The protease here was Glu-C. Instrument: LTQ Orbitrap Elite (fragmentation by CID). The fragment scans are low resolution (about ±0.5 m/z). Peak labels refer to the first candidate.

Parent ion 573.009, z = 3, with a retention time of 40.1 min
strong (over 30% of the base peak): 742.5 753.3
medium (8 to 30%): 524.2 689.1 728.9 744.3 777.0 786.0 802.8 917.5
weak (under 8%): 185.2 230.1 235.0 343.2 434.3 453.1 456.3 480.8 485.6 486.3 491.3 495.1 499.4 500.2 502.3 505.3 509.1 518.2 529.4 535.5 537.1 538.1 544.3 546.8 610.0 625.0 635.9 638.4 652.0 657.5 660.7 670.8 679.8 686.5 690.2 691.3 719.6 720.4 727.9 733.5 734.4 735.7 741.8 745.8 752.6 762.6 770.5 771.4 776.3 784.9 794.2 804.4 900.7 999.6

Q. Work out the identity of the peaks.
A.
mz,ion
546.8,y9++
625.0,y10++ +R
689.1,y11++ +K
753.3,y12++ +K
802.8,y13++ +V
742.5,b12++
524.2,b13+++ +S
691.3,y6-H2O+
185.2,a2+
744.3,y12-H2O++ or y12-NH3++

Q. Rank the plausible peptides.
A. IVKKRLNRPLTYSE
How sure: very high, 99%

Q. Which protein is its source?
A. Aconitate hydratase, mitochondrial (SPAC24C9.06c, O13966), residues 61 to 74.

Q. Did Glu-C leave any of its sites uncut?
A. No missed cleavages.

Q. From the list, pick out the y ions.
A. y9, y10, y11, y12 and y13.

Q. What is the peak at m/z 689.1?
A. m/z 689.1, ion y11++, the last 11 residues (KRLNRPLTYSE), charge 2+.